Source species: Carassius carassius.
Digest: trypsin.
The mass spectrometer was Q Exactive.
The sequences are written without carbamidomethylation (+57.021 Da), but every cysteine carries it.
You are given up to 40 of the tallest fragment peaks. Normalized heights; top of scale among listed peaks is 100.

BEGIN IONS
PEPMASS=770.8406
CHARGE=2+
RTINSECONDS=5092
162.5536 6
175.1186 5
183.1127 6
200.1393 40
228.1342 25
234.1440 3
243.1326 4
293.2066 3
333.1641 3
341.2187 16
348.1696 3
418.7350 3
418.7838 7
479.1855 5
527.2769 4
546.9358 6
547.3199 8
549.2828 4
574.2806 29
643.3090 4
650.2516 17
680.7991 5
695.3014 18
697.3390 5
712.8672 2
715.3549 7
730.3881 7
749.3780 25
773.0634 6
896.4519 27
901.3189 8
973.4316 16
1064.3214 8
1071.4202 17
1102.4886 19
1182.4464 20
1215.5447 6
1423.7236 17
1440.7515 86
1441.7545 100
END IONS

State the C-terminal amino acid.
Lysine, written K.

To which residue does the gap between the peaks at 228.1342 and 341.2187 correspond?
The residue matching the gap of 113.0845 is leucine or isoleucine (L/I), residue mass 113.0841.

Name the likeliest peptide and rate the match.
NLIEGICS(ph)PGADSK, 99%

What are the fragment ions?
* 200.1393 = a(2)+
* 228.1342 = b(2)+
* 234.1440 = y(2)+
* 341.2187 = b(3)+
* 527.2769 = b(5)+
* 574.2806 = y(6)+
* 643.3090 = y(7)-H3PO4+
* 901.3189 = y(8)+
* 973.4316 = y(10)-H3PO4+
* 1071.4202 = y(10)+
* 1102.4886 = y(11)-H3PO4+
* 1182.4464 = y(11)-H2O+
* 1215.5447 = y(12)-H3PO4+

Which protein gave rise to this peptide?
MAP7 domain-containing protein 2a isoform X1 (map7d2a, A0A6P6K2K6, Carassius auratus), residues 957 to 970.